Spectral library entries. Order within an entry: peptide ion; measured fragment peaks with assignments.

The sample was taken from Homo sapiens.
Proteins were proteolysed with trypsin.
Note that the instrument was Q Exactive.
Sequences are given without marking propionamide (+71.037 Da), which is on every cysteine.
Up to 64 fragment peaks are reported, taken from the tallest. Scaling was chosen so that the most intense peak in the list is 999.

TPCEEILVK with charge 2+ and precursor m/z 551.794
1001.53  999 = y8
86.10  799 = imm L/I
147.11  616 = y1
129.10  615 = y1-H2O
70.07  548 = imm P
72.08  375 = imm V
110.07  354
130.09  347 = y1-NH3
84.08  270 = imm K-NH3
171.11  233 = a2
181.07  179
904.47  178 = y7
153.08  160
246.18  158 = y2
74.06  147 = a1
508.31  145
1059.55  142
274.12  137
261.16  131
199.11  122 = b2
104.02  122
147.06  118
84.04  118 = imm E-H2O
136.08  114
199.18  113 = internal IL-CO
643.27  91 = internal PCEEI
161.09  87
120.08  86
260.20  84
301.13  84
116.07  83
143.08  82
730.43  81 = y6
756.36  80 = internal PCEEIL
273.13  80
228.10  80
530.19  79 = internal PCEE
292.13  78
272.10  77 = internal PC
244.11  74 = internal PC-CO
359.26  74 = y3
226.12  70
441.15  68
759.44  62
433.14  62 = internal CEE
249.12  59
299.11  52
601.39  51 = y5
127.09  51
532.31  51
744.32  51 = b6
189.09  50
401.15  49 = internal PCE
546.22  49 = internal CEEI
543.28  48 = precursor-NH3^2
215.14  47
87.06  46
472.35  45 = y4
631.24  44 = b5
104.05  42
227.17  40 = internal IL
384.13  40
142.08  38
157.10  38
Assignment confidence: 99%

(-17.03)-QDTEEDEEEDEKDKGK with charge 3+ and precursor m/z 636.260
1227.67  999
209.10  803
74.06  717 = y1^2
102.06  637 = imm E
129.10  544 = y1-H2O
110.07  476
1270.67  443
1321.58  408 = y11
1432.61  359 = y12-H2O
84.04  349 = a1
84.08  338 = imm K-NH3
1450.62  338 = y12
439.15  338 = b4-H2O
231.10  292
328.11  257 = b3
227.07  247 = b2
204.13  209 = y2
181.11  199
248.16  191
147.11  186 = y1
245.08  176
241.08  169
332.23  164 = y3
213.09  163
781.32  159 = y13-H2O^2
1206.54  157 = y10
155.12  144
1188.54  144 = y10-H2O
70.07  144
1059.49  144 = y9-H2O
308.17  136
1253.65  134
310.10  133 = b3-H2O
1209.67  131
203.10  126
199.07  126 = a2
259.09  115
290.16  115
183.11  108
282.11  103
274.09  102
72.08  102
217.08  100
56.05  98
130.09  97 = y1-NH3
300.12  95 = a3
181.06  92
480.28  91
71.36  91
374.12  84 = internal EED
356.11  83 = internal EED-H2O
371.14  78
1601.64  77
447.26  75 = y4
539.26  71 = y9^2
411.15  70
187.07  69
652.28  67 = y11-H2O^2
170.04  65
1124.64  56
185.09  56
343.69  55 = y6-H2O^2
186.12  55 = y2-H2O
314.22  51 = y3-H2O
Assignment confidence: 99%

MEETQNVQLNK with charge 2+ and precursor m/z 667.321
72.08  999 = imm V
104.05  864 = imm M
129.10  841 = y1-H2O
70.07  719
233.09  710 = a2
261.09  687 = b2
201.12  615
86.10  576 = imm L/I
147.11  505 = y1
84.08  441 = imm K-NH3
229.12  440
261.16  403 = y2
110.07  364
375.14  288
175.12  275
102.06  235 = imm E
204.13  224
111.09  208
374.24  206 = y3
258.14  202
1145.48  202
101.07  198 = imm Q
130.09  164 = y1-NH3
272.17  155
127.09  153
244.13  150 = y2-NH3
226.12  149
322.19  148
471.29  148
407.19  141
554.26  137
331.20  137
359.03  133
84.04  132 = imm E-H2O
213.09  129
157.10  128
74.06  127 = imm T
185.09  126
187.07  126
71.29  123
197.13  123
216.10  122
485.27  121 = y4-NH3
502.30  121 = y4
390.13  118 = b3
440.26  113
173.09  111
401.21  110
186.12  100
242.15  99
617.39  97
167.08  97
338.18  96
240.13  95
214.12  93
136.08  92
170.06  89
159.08  88
715.41  86 = y6
214.15  85
438.23  82
244.16  82
298.14  81
60.04  80
Assignment confidence: 90%

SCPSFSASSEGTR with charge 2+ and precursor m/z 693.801
70.07  999 = imm P
234.09  961 = a2
110.07  683
353.18  602
1125.51  594 = y11
262.08  583 = b2
239.11  523
129.10  508
175.12  495 = y1
101.07  436
105.07  431
381.19  404
1367.70  365
424.22  359
86.10  341
84.08  340
147.11  298
676.30  288
996.52  270
120.08  237 = imm F
185.09  224
244.16  220
72.08  213
677.29  211
363.18  211
115.05  201
70.99  193
200.10  182
242.15  182
370.21  171
104.05  167
352.20  163
636.30  156 = y6
794.37  150 = y8
147.06  148
707.34  147 = y7
314.14  144
675.35  143
427.30  140
271.14  125
182.08  124
651.32  122
84.04  117 = imm E-H2O
129.07  114
157.10  113
217.06  113
285.12  112
284.20  110
441.25  108
167.08  108
310.15  108
434.21  102
136.08  101
157.06  101
260.20  100
228.14  100
751.84  98
130.09  96
227.05  94
423.24  90
248.11  89
507.22  85
333.19  83 = y3
442.74  79
Assignment confidence: 99%

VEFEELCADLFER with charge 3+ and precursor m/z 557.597
86.10  999 = imm L/I
120.08  261 = imm F
72.08  258 = imm V
147.06  252
70.07  204
230.08  170
175.12  155 = y1
229.12  131 = b2
679.34  131 = y5
201.12  131 = a2
129.10  116
136.08  112
225.20  101
249.16  94
564.31  93 = y4
451.23  85 = y3
130.03  80
277.15  76
277.12  74 = internal EF
199.18  67
102.06  65 = imm E
84.08  60
147.11  59
579.33  52
508.30  49
211.14  40
88.04  38 = imm D
227.18  37
185.16  37
750.37  36 = y6
159.09  35
104.02  32
725.47  32
242.15  31
1102.08  31
104.05  31
110.07  30
253.19  29
343.16  28
130.09  26
157.10  25
84.04  25 = imm E-H2O
298.14  25
249.13  24
101.07  24
112.09  24 = imm R-NH3
212.07  23
270.18  23
183.15  23
390.64  22
260.14  22
406.16  21 = internal EFE
244.17  21
169.10  19
383.27  19
185.06  19
123.05  18
356.51  18
265.53  18
190.97  17
164.72  17
58.74  16
175.19  16
65.86  15
Assignment confidence: 99%